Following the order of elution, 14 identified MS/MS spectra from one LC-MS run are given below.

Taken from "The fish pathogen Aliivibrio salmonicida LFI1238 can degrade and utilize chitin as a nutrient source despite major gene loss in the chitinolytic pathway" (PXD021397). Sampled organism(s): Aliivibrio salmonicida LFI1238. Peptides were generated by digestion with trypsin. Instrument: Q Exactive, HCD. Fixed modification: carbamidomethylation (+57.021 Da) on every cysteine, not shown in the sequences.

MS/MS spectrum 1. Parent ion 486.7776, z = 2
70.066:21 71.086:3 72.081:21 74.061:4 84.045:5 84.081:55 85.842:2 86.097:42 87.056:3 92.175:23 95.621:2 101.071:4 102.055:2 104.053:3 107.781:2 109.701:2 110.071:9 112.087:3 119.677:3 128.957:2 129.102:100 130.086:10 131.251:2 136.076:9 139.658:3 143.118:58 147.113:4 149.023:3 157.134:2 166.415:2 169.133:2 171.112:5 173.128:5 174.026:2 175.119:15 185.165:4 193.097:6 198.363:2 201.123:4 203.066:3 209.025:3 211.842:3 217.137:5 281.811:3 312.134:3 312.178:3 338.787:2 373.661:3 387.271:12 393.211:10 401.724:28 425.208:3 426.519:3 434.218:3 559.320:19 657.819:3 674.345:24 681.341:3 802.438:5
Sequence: GIKDGDLVR (0.99)
PTMs: none
Precursor error: +0.7 ppm
Share of listed intensity explained: 50%
Assigned peaks: 175.119 = y1; 387.271 = y3; 559.320 = y5; 674.345 = y6; 802.438 = y7; 401.724 = y7++; 171.112 = b2; 393.211 = y7-NH3++; 143.118 = a2; 72.081 = imm(V); 84.081 = imm(K-NH3); 86.097 = imm(L/I); 112.087 = imm(R-NH3)

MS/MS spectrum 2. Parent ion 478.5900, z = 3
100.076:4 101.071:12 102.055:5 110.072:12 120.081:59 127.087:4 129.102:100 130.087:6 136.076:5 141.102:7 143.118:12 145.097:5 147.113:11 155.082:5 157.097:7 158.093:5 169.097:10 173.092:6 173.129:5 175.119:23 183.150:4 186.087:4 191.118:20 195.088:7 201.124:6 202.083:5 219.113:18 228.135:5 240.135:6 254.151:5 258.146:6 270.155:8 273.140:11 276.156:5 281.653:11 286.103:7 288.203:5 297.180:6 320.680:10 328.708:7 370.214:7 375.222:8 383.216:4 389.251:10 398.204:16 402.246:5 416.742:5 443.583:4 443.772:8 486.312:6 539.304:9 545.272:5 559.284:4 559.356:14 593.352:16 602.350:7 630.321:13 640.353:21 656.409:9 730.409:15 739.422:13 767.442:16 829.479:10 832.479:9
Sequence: ATVSNEPAAPLAHR (0.90)
PTMs: none
Precursor error: +4.1 ppm
Share of listed intensity explained: 17%
Assigned peaks: 175.119 = y1; 383.216 = y3; 593.352 = y5; 297.180 = y5++; 832.479 = y8; 416.742 = y8++; 173.092 = b2; 630.321 = b13++; 158.093 = y1-NH3; 155.082 = b2-H2O; 254.151 = b3-H2O; 145.097 = a2; 102.055 = imm(E); 110.072 = imm(H)

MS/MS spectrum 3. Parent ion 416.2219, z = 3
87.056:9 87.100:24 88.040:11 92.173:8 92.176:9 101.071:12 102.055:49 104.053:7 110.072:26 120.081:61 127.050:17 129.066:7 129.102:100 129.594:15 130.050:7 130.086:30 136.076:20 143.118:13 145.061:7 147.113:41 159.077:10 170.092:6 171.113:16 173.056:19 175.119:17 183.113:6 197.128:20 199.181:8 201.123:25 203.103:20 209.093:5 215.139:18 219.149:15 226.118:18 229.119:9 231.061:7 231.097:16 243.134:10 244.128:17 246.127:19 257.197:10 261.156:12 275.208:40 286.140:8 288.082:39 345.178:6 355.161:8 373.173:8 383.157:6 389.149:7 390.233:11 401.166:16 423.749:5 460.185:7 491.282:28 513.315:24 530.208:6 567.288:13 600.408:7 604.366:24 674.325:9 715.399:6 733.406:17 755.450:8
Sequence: LGDDLELTDKK (0.99)
PTMs: none
Precursor error: -1.1 ppm
Share of listed intensity explained: 48%
Assigned peaks: 147.113 = y1; 275.208 = y2; 390.233 = y3; 491.282 = y4; 604.366 = y5; 733.406 = y6; 423.749 = y7++; 567.288 = y10++; 171.113 = b2; 286.140 = b3; 401.166 = b4; 129.102 = y1-H2O; 130.086 = y1-NH3; 257.197 = y2-H2O; 129.594 = y2-NH3++; 715.399 = y6-H2O; 383.157 = b4-H2O; 143.118 = a2; 373.173 = a4; 288.082 = internal-GDD; 345.178 = internal-TDK; 88.040 = imm(D); 102.055 = imm(E)

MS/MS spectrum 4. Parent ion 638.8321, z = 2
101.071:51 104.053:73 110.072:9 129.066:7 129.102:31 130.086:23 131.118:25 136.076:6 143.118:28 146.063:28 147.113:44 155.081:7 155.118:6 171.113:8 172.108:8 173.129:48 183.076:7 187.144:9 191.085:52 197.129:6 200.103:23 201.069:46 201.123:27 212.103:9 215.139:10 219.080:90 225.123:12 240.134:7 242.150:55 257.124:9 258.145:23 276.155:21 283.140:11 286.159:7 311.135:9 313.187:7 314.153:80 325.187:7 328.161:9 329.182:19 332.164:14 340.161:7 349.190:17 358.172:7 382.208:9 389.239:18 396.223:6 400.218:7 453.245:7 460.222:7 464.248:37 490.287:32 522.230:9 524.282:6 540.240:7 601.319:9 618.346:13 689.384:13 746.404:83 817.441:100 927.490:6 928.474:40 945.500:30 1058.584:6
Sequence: MSIQAGAQTLEK (0.99)
PTMs: none
Precursor error: +0.3 ppm
Share of listed intensity explained: 82%
Assigned peaks: 147.113 = y1; 276.155 = y2; 389.239 = y3; 490.287 = y4; 618.346 = y5; 689.384 = y6; 746.404 = y7; 817.441 = y8; 945.500 = y9; 1058.584 = y10; 219.080 = b2; 332.164 = b3; 460.222 = b4; 129.102 = y1-H2O; 130.086 = y1-NH3; 258.145 = y2-H2O; 601.319 = y5-NH3; 400.218 = y8-H2O++; 927.490 = y9-H2O; 928.474 = y9-NH3; 464.248 = y9-H2O++; 201.069 = b2-H2O; 314.153 = b3-H2O; 191.085 = a2; 129.066 = internal-AG; 172.108 = internal-QA-CO; 173.129 = internal-SI-CO; 187.144 = internal-TL-CO; 197.129 = internal-TL-H2O; 200.103 = internal-QA; 201.123 = internal-SI; 215.139 = internal-TL; 242.150 = internal-IQ; 257.124 = internal-QAG; 313.187 = internal-IQA; 328.161 = internal-QAGA; 329.182 = internal-SIQ; 358.172 = internal-GAQT; 101.071 = imm(Q); 104.053 = imm(M)

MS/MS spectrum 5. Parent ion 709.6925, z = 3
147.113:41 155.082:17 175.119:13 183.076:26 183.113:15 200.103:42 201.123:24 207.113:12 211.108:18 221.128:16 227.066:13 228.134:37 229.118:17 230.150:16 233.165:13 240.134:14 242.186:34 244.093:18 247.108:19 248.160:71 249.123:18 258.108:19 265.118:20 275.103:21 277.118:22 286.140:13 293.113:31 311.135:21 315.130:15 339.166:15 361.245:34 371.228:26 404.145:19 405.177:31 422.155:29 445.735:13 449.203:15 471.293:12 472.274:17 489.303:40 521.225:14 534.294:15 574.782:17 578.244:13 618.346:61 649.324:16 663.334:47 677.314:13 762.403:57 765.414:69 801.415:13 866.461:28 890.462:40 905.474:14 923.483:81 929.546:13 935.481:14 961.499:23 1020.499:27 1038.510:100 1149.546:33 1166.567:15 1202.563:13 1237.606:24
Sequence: LKEYEVQAQDGTFEQITK (0.99)
PTMs: none
Precursor error: +1.2 ppm
Share of listed intensity explained: 82%
Assigned peaks: 147.113 = y1; 248.160 = y2; 361.245 = y3; 489.303 = y4; 618.346 = y5; 765.414 = y6; 866.461 = y7; 923.483 = y8; 1038.510 = y9; 1166.567 = y10; 1237.606 = y11; 242.186 = b2; 371.228 = b3; 534.294 = b4; 663.334 = b5; 762.403 = b6; 890.462 = b7; 445.735 = b7++; 961.499 = b8; 230.150 = y2-H2O; 471.293 = y4-H2O; 472.274 = y4-NH3; 905.474 = y8-H2O; 1020.499 = y9-H2O; 1149.546 = y10-NH3; 574.782 = y10-H2O++; 200.103 = internal-QA; 201.123 = internal-EV-CO; 211.108 = internal-EV-H2O; 221.128 = internal-TF-CO; 228.134 = internal-VQ; 229.118 = internal-EV; 244.093 = internal-QD; 249.123 = internal-TF; 258.108 = internal-EQ; 265.118 = internal-EY-CO; 275.103 = internal-EY-H2O; 277.118 = internal-FE; 293.113 = internal-EY; 315.130 = internal-AQD; 404.145 = internal-EYE-H2O; 405.177 = internal-FEQ; 422.155 = internal-EYE; 521.225 = internal-EYEV

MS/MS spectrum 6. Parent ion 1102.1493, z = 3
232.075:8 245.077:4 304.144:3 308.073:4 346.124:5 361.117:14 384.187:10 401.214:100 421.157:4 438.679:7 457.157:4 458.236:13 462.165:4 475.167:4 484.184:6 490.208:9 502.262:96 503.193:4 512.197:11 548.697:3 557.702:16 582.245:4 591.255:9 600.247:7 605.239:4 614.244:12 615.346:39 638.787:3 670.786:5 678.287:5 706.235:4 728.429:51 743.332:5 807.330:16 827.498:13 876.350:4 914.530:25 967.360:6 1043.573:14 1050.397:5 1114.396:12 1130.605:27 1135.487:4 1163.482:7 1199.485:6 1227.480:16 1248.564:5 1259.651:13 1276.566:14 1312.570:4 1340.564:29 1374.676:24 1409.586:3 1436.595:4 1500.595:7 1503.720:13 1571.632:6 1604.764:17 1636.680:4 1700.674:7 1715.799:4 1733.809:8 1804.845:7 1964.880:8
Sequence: M(+15.99)RGETSECM(+15.99)LLCAETEDESESVLLTPER (0.99)
PTMs: oxidation on M1 and oxidation on M9
Precursor error: +0.3 ppm
Share of listed intensity explained: 91%
Assigned peaks: 401.214 = y3; 502.262 = y4; 615.346 = y5; 728.429 = y6; 827.498 = y7; 914.530 = y8; 1043.573 = y9; 1130.605 = y10; 1259.651 = y11; 1374.676 = y12; 1503.720 = y13; 1604.764 = y14; 1733.809 = y15; 1804.845 = y16; 1964.880 = y17; 304.144 = b2; 490.208 = b4; 591.255 = b5; 678.287 = b6; 807.330 = b7; 967.360 = b8; 484.184 = b8++; 1114.396 = b9; 557.702 = b9++; 1227.480 = b10; 614.244 = b10++; 1340.564 = b11; 670.786 = b11++; 1500.595 = b12; 1571.632 = b13; 1700.674 = b14; 384.187 = y3-NH3; 1715.799 = y15-H2O; 743.332 = b7-CH4SO; 1050.397 = b9-CH4SO; 548.697 = b9-H2O++; 1163.482 = b10-CH4SO; 605.239 = b10-H2O++; 1276.566 = b11-CH4SO; 1436.595 = b12-CH4SO; 1636.680 = b14-CH4SO; 1199.485 = a10; 1312.570 = a11; 232.075 = internal-CA; 245.077 = internal-ED; 308.073 = internal-CM(+15.99); 346.124 = internal-TED; 361.117 = internal-CAE; 421.157 = internal-CM(+15.99)L; 462.165 = internal-CAET; 475.167 = internal-ETED

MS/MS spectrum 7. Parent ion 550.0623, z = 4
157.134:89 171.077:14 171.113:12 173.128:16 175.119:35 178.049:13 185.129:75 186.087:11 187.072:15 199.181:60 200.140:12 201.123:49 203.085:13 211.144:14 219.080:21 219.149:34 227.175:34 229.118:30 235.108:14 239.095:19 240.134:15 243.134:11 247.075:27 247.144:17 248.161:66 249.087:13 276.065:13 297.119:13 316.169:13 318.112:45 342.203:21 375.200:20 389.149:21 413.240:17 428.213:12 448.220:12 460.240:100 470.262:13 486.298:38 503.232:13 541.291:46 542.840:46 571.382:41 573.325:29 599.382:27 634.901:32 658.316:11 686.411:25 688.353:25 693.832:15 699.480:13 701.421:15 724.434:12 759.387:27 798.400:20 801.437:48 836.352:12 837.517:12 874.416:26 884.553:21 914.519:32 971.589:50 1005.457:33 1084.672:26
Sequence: LLENAAADMAIISGQKPLITK (0.99)
PTMs: none
Precursor error: +0.6 ppm
Share of listed intensity explained: 34%
Assigned peaks: 248.161 = y2; 571.382 = y5; 699.480 = y6; 884.553 = y8; 971.589 = y9; 486.298 = y9++; 1084.672 = y10; 542.840 = y10++; 599.382 = y11++; 634.901 = y12++; 227.175 = b2; 470.262 = b4; 798.400 = b8; 199.181 = a2; 316.169 = internal-MAI; 318.112 = internal-ADM; 389.149 = internal-AADM; 428.213 = internal-LENA

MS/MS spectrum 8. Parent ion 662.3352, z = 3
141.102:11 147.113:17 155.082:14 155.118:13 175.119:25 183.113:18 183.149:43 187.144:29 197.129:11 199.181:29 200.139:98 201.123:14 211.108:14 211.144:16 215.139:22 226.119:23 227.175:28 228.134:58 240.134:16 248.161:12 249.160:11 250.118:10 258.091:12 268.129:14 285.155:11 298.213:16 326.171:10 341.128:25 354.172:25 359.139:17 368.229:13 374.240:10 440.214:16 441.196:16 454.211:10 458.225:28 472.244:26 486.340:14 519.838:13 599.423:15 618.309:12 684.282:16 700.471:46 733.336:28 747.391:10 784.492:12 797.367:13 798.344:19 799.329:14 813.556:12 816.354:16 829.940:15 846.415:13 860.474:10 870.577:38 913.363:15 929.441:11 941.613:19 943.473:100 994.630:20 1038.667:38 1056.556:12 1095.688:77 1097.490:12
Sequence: QTDIPCTIIPIDDENIK (0.99)
PTMs: only the fixed ones
Precursor error: +0.7 ppm
Share of listed intensity explained: 29%
Assigned peaks: 147.113 = y1; 374.240 = y3; 618.309 = y5; 733.336 = y6; 846.415 = y7; 943.473 = y8; 472.244 = y8++; 1056.556 = y9; 458.225 = b4; 816.354 = b7; 929.441 = b8; 440.214 = b4-H2O; 441.196 = b4-NH3; 798.344 = b7-H2O; 799.329 = b7-NH3; 326.171 = internal-DIP; 341.128 = internal-PCT-H2O; 359.139 = internal-PCT; 684.282 = internal-PIDDEN
Probable second peptide in the scan: NIGPAGLTIVIVR, charge 2, m/z 661.91; its peaks: 175.119 = y1; 228.134 = b2; 285.155 = b3; 486.340 = y4; 599.423 = y5; 700.471 = y6; 813.556 = y7; 870.577 = y8; 941.613 = y9; 1038.667 = y10; 1095.688 = y11

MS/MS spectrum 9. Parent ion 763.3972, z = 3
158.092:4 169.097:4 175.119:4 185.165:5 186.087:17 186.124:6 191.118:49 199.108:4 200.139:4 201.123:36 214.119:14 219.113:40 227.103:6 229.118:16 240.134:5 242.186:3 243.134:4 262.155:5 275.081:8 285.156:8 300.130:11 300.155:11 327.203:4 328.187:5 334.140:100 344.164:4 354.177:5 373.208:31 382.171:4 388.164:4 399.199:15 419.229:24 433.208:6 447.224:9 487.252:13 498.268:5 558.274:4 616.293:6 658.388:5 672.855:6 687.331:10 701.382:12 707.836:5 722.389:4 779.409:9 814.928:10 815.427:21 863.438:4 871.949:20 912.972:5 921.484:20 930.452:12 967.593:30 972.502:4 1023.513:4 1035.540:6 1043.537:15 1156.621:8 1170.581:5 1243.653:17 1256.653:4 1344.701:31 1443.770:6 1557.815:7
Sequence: FADIVNANVTSLLDKAENPEK (0.99)
PTMs: none
Precursor error: +0.1 ppm
Share of listed intensity explained: 82%
Assigned peaks: 373.208 = y3; 487.252 = y4; 616.293 = y5; 687.331 = y6; 815.427 = y7; 930.452 = y8; 1043.537 = y9; 1156.621 = y10; 1243.653 = y11; 1344.701 = y12; 672.855 = y12++; 1443.770 = y13; 722.389 = y13++; 1557.815 = y14; 779.409 = y14++; 814.928 = y15++; 871.949 = y16++; 921.484 = y17++; 1035.540 = y19++; 219.113 = b2; 334.140 = b3; 447.224 = b4; 863.438 = y16-NH3++; 912.972 = y17-NH3++; 191.118 = a2; 419.229 = a4; 158.092 = internal-NA-CO; 186.087 = internal-NA; 186.124 = internal-VN-CO; 199.108 = internal-PE-CO; 200.139 = internal-KA; 201.123 = internal-VT; 214.119 = internal-VN; 227.103 = internal-PE; 229.118 = internal-DI; 285.156 = internal-VNA; 300.130 = internal-NAN; 300.155 = internal-ADI; 327.203 = internal-IVN; 328.187 = internal-DIV; 399.199 = internal-VNAN

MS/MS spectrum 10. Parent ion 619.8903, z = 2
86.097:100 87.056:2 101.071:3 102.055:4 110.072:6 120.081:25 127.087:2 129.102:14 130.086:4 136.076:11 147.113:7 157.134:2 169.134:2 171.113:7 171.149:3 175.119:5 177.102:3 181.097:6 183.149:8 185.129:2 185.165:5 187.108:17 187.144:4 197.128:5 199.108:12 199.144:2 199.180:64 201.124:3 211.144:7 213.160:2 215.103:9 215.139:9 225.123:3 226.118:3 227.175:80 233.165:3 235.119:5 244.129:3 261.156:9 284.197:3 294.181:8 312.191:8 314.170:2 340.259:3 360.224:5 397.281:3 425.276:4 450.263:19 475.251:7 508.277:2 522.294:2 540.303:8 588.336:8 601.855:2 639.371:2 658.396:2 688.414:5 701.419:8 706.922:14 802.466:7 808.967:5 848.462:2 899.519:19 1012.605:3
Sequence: LLLPTIIDVNK (0.99)
PTMs: none
Precursor error: +1.2 ppm
Share of listed intensity explained: 78%
Assigned peaks: 147.113 = y1; 261.156 = y2; 360.224 = y3; 475.251 = y4; 588.336 = y5; 701.419 = y6; 802.466 = y7; 899.519 = y8; 450.263 = y8++; 1012.605 = y9; 227.175 = b2; 340.259 = b3; 129.102 = y1-H2O; 130.086 = y1-NH3; 244.129 = y2-NH3; 199.180 = a2; 171.113 = internal-PT-CO; 181.097 = internal-PT-H2O; 183.149 = internal-LP-CO; 187.108 = internal-DV-CO; 187.144 = internal-TI-CO; 197.128 = internal-TI-H2O; 199.108 = internal-PT; 211.144 = internal-LP; 215.103 = internal-DV; 215.139 = internal-TI; 294.181 = internal-LPT-H2O; 312.191 = internal-LPT; 425.276 = internal-LLPT; 540.303 = internal-PTIID; 639.371 = internal-PTIIDV; 86.097 = imm(L/I); 87.056 = imm(N)

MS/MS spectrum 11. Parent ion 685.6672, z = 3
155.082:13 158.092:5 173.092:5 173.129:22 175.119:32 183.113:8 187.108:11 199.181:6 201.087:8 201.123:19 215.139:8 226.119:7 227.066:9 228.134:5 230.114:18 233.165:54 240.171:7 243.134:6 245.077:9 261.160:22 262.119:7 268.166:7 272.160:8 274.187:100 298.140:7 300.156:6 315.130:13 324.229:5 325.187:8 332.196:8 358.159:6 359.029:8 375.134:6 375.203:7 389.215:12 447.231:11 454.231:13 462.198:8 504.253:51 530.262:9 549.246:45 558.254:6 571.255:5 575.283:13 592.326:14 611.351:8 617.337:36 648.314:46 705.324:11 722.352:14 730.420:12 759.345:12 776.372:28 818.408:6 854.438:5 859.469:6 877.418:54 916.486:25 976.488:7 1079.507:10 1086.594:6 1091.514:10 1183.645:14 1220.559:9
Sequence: FIAENFLEDVTQVCDVR (0.99)
PTMs: only the fixed ones
Precursor error: +0.9 ppm
Share of listed intensity explained: 64%
Assigned peaks: 175.119 = y1; 274.187 = y2; 389.215 = y3; 549.246 = y4; 648.314 = y5; 776.372 = y6; 877.418 = y7; 976.488 = y8; 1091.514 = y9; 1220.559 = y10; 261.160 = b2; 332.196 = b3; 575.283 = b5; 722.352 = b6; 1079.507 = b9; 158.092 = y1-NH3; 759.345 = y6-NH3; 558.254 = b5-NH3; 705.324 = b6-NH3; 818.408 = b7-NH3; 233.165 = a2; 173.092 = internal-AE-CO; 201.087 = internal-AE; 215.139 = internal-LE-CO; 227.066 = internal-ED-H2O; 228.134 = internal-QV; 230.114 = internal-TQ; 243.134 = internal-LE; 245.077 = internal-ED; 262.119 = internal-NF; 315.130 = internal-AEN; 358.159 = internal-LED; 375.134 = internal-VCD; 375.203 = internal-NFL; 462.198 = internal-AENF
Probable second peptide in the scan: TVAAMDVLAPGIGEIIGGSQR, charge 3, m/z 685.70; its peaks: 201.123 = b2; 272.160 = b3; 447.231 = y4; 504.253 = y5; 617.337 = y6; 730.420 = y7; 859.469 = y8; 916.486 = y9; 1086.594 = y11; 1183.645 = y12

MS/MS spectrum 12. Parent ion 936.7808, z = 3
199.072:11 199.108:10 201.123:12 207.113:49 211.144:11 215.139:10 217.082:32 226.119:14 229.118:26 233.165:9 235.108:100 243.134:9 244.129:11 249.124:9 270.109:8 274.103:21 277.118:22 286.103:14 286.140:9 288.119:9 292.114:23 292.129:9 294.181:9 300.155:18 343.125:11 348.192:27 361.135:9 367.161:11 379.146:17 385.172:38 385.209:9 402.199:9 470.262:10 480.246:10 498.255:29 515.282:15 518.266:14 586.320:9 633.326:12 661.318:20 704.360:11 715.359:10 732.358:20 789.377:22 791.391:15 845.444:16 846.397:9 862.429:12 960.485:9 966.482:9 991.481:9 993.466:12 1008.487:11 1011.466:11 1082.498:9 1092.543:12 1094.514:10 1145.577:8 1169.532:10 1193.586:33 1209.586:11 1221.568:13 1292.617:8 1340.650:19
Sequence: YALPTGELYQGFVEASADKIFESTDG (0.90)
PTMs: none
Precursor error: +1.0 ppm
Share of listed intensity explained: 51%
Assigned peaks: 292.114 = y3; 379.146 = y4; 1011.466 = y9; 1082.498 = y10; 1169.532 = y11; 235.108 = b2; 348.192 = b3; 732.358 = b7; 845.444 = b8; 1193.586 = b11; 1340.650 = b12; 274.103 = y3-H2O; 361.135 = y4-H2O; 1094.514 = y20-H2O++; 207.113 = a2; 704.360 = a7; 270.109 = internal-TGE-H2O; 288.119 = internal-TGE; 300.155 = internal-GEL; 385.172 = internal-PTGE; 402.199 = internal-SADK; 498.255 = internal-PTGEL; 661.318 = internal-PTGELY

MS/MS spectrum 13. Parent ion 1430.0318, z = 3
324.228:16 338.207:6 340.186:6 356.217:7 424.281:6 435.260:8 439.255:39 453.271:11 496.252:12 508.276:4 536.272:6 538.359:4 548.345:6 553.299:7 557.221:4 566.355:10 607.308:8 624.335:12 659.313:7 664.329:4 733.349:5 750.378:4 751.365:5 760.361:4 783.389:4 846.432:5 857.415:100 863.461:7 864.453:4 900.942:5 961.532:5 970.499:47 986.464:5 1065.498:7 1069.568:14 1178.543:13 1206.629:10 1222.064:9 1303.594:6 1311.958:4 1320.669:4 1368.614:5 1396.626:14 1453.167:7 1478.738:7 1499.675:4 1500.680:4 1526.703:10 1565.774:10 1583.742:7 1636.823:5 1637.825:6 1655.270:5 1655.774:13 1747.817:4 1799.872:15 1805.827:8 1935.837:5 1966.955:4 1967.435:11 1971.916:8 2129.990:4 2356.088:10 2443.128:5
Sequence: ELLPLLDNAGSIFLGEYSPESAGDYASGTNHVLPTYGYTR (0.99)
PTMs: none
Precursor error: +2.0 ppm
Share of listed intensity explained: 79%
Assigned peaks: 496.252 = y4; 659.313 = y5; 760.361 = y6; 857.415 = y7; 970.499 = y8; 1069.568 = y9; 1206.629 = y10; 1320.669 = y11; 1478.738 = y13; 1565.774 = y14; 783.389 = y14++; 1799.872 = y16; 1971.916 = y18; 986.464 = y18++; 2129.990 = y20; 1065.498 = y20++; 2356.088 = y22; 1178.543 = y22++; 2443.128 = y23; 1222.064 = y23++; 1303.594 = y24++; 1396.626 = y26++; 1453.167 = y27++; 1526.703 = y28++; 1655.270 = y31++; 1747.817 = y33++; 356.217 = b3; 453.271 = b4; 566.355 = b5; 338.207 = b3-H2O; 435.260 = b4-H2O; 548.345 = b5-H2O; 961.532 = b9-H2O; 538.359 = a5; 324.228 = internal-LLP; 439.255 = internal-PLLD; 553.299 = internal-PLLDN; 557.221 = internal-PESAGD; 624.335 = internal-PLLDNA; 1655.774 = y31++ M+1

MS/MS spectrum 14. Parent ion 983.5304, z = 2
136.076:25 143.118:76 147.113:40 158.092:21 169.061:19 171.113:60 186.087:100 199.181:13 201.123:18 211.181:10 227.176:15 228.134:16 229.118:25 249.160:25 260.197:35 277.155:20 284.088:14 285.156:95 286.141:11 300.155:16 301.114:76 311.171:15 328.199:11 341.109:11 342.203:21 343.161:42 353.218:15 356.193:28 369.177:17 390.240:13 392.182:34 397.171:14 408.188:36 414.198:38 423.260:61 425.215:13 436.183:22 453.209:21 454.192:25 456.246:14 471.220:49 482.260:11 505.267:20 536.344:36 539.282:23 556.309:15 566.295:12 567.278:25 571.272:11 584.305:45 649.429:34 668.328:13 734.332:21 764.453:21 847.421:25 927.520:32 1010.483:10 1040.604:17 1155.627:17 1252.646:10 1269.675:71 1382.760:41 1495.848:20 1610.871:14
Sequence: GINADLINDIYDLLYIK (0.99)
PTMs: none
Precursor error: +0.2 ppm
Share of listed intensity explained: 82%
Assigned peaks: 147.113 = y1; 260.197 = y2; 423.260 = y3; 536.344 = y4; 649.429 = y5; 764.453 = y6; 927.520 = y7; 1040.604 = y8; 1155.627 = y9; 1269.675 = y10; 1382.760 = y11; 1495.848 = y12; 1610.871 = y13; 171.113 = b2; 285.156 = b3; 356.193 = b4; 471.220 = b5; 584.305 = b6; 1252.646 = y10-NH3; 453.209 = b5-H2O; 454.192 = b5-NH3; 566.295 = b6-H2O; 567.278 = b6-NH3; 143.118 = a2; 328.199 = a4; 556.309 = a6; 158.092 = internal-NA-CO; 186.087 = internal-NA; 199.181 = internal-LI-CO; 201.123 = internal-DL-CO; 227.176 = internal-LI; 228.134 = internal-IN; 229.118 = internal-DL; 249.160 = internal-IY-CO; 277.155 = internal-IY; 300.155 = internal-ADL; 301.114 = internal-NAD; 342.203 = internal-DLI; 343.161 = internal-IND; 390.240 = internal-LLY; 392.182 = internal-DIY; 414.198 = internal-INAD; 456.246 = internal-DLIN; 505.267 = internal-IYDL; 136.076 = imm(Y)